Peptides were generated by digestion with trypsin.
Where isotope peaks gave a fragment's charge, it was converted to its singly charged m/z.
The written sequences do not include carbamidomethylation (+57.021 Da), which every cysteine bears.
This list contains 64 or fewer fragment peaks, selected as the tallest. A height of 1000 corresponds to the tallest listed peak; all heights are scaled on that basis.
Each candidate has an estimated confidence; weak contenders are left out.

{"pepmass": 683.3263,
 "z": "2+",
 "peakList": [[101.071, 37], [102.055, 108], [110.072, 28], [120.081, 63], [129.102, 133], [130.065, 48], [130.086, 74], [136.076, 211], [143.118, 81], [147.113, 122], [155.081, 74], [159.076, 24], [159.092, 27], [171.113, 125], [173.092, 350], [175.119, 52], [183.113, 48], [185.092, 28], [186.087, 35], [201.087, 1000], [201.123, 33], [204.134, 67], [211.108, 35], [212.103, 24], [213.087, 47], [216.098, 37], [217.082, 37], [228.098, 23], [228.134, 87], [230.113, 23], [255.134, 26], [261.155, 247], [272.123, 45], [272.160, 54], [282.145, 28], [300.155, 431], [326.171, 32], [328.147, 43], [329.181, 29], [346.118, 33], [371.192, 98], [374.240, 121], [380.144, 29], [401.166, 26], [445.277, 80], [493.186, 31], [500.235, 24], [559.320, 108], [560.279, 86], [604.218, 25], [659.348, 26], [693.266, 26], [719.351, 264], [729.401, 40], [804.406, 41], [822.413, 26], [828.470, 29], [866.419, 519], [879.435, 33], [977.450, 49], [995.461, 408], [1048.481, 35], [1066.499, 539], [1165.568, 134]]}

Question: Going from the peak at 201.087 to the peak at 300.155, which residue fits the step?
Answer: A gap of 99.068 fits valine (V), residue mass 99.068.

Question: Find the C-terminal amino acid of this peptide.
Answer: The residue is lysine (K).

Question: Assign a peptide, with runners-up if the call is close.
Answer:
1) AEVAEFCNALGGK 99%

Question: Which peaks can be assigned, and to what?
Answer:
* 147.113 = y1
* 204.134 = y2
* 261.155 = y3
* 374.240 = y4
* 445.277 = y5
* 559.320 = y6
* 719.351 = y7
* 866.419 = y8
* 995.461 = y9
* 1066.499 = y10
* 1165.568 = y11
* 201.087 = b2
* 300.155 = b3
* 371.192 = b4
* 500.235 = b5
* 129.102 = y1-H2O
* 130.086 = y1-NH3
* 977.450 = y9-H2O
* 1048.481 = y10-H2O
* 282.145 = b3-H2O
* 173.092 = a2
* 272.160 = a3
* 143.118 = internal VA-CO
* 171.113 = internal VA
* 186.087 = internal NA
* 228.134 = internal LGG
* 346.118 = internal CNA
* 493.186 = internal FCNA
* 102.055 = imm(E)
* 120.081 = imm(F)

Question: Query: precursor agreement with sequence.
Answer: Calculation gives m/z 683.3270, hence an error of -1.0 ppm.